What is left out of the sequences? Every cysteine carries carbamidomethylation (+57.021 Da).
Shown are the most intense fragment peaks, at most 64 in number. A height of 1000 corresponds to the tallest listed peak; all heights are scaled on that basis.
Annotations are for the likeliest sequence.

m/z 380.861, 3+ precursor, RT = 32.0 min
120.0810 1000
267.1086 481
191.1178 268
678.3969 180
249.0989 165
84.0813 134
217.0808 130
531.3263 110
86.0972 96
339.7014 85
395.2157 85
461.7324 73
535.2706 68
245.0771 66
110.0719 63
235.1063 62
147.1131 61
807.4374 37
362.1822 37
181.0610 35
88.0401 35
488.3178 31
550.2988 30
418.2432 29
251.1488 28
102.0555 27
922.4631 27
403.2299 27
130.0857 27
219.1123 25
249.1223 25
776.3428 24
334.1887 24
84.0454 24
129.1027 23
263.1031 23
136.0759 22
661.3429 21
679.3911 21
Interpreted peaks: 147.1131 is y1, 418.2432 is y3, 531.3263 is y4, 678.3969 is y5, 339.7014 is y5++, 807.4374 is y6, 922.4631 is y7, 461.7324 is y7++, 535.2706 is y8++, 219.1123 is b2, 129.1027 is y1-H2O, 130.0857 is y1-NH3, 395.2157 is y6-H2O++, 191.1178 is a2, 217.0808 is internal-DE-CO, 235.1063 is internal-FD-CO, 245.0771 is internal-DE, 263.1031 is internal-FD, 84.0454 is imm E-H2O, 84.0813 is imm K-NH3, 86.0972 is imm L/I, 88.0401 is imm D, 102.0555 is imm E, 120.0810 is imm F
Assignment: AFDEFLRDK [near certain, 99%]
Modified residues: none; Neutral mass: 1139.561 Da

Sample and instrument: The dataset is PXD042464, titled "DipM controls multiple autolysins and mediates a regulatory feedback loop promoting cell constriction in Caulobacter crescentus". Sampled organism(s): Caulobacter vibrioides. Recorded for this sample: strain: NA1000 derivative; material: cells; extract: anti-FLAG co-immunoprecipitation after formaldehyde crosslinking. The proteins had been digested by trypsin. How were the spectra acquired? On Q Exactive Plus, using HCD.